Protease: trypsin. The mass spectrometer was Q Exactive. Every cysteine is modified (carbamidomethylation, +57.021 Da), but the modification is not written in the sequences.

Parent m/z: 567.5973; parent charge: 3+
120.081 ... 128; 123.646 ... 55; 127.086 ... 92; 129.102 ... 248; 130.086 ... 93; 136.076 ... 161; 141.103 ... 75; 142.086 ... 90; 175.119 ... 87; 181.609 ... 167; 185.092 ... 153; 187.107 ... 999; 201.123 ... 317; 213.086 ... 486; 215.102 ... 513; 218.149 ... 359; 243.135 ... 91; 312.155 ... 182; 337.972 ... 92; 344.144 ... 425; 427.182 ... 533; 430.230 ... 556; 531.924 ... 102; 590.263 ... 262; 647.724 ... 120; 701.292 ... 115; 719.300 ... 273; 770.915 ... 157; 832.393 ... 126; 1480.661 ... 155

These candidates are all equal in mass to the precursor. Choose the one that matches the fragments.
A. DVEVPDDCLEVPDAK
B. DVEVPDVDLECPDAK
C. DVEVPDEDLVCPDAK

B, that is, DVEVPDVDLECPDAK. Matched b and y ions: 4 for A, 7 for B and 5 for C.

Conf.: 99%
Peaks accounted for:
129.102 y1-H2O
130.086 y1-NH3
185.092 int PD-CO
187.107 a2
201.123 y2-NH3
213.086 int PD
215.102 b2
218.149 y2
243.135 int LE
312.155 int VPD
344.144 b3
427.182 int PDVD
430.230 y4
590.263 y5
701.292 y6-H2O
719.300 y6
832.393 y7